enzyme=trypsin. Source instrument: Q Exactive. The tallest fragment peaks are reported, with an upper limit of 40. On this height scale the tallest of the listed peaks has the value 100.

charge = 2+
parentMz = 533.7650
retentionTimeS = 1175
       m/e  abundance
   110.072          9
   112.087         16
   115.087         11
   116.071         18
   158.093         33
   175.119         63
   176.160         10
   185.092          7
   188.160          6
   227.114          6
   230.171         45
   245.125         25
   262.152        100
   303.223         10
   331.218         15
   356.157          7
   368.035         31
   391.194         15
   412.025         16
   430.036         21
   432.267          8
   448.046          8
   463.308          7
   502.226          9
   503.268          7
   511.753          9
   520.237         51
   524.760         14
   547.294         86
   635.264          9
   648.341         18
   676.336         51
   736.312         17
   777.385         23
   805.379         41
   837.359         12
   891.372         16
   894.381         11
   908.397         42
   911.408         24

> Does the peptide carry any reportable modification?
Yes. To report: a TMT 6/10/11-plex tag on the N-terminus.

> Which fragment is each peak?
175.119: y1 +R
262.152: y2 +S
391.194: y3 +E
520.237: y4 +E
635.264: y5 +D
736.312: y6 +T
331.218: b1 +[TMT6plex]-T
432.267: b2 +T
547.294: b3 +D
676.336: b4 +E
805.379: b5 +E
158.093: y1-NH3
245.125: y2-NH3
502.226: y4-H2O
303.223: a1
648.341: a4
777.385: a5
524.760: prec-H2O²⁺
112.087: imm. R-NH3
230.171: tag ion

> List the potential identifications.
[TMT6plex]-TTDEESR (0.99)

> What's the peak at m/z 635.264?
Identity of m/z 635.264: y5 - the last 5 residues (DEESR), charge 1+.

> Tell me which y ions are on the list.
y1, y2, y3, y4, y5 and y6.